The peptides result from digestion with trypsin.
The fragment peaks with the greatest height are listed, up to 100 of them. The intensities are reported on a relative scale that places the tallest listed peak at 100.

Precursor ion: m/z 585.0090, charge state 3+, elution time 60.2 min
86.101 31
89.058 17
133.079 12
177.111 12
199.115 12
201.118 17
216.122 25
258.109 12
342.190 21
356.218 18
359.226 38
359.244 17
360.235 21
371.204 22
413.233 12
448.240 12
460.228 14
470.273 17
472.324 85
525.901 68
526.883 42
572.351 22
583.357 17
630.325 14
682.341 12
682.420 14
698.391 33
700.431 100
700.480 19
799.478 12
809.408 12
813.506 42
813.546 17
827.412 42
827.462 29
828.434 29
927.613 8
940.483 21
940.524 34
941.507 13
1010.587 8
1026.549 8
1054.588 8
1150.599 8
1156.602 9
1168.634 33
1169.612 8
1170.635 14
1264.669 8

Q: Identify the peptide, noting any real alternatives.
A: KGAVNIDEILDLLAIR (99%)

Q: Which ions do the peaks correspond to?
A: int EIL 356.218 | y3 359.244 | b5 470.273 | y4 472.324 | b6 583.357 | y6-H2O 682.420 | b7 698.391 | y6 700.431 | b8-H2O 809.408 | y7 813.506 | b8 827.412 | b9 940.524 | b11-H2O 1150.599 | b11 1168.634 | b12-NH3 1264.669

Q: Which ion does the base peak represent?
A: m/z 700.431 represents y6, namely the last 6 residues (DLLAIR), charge 1+.

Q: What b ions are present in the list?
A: b5, b6, b7, b8, b9 and b11.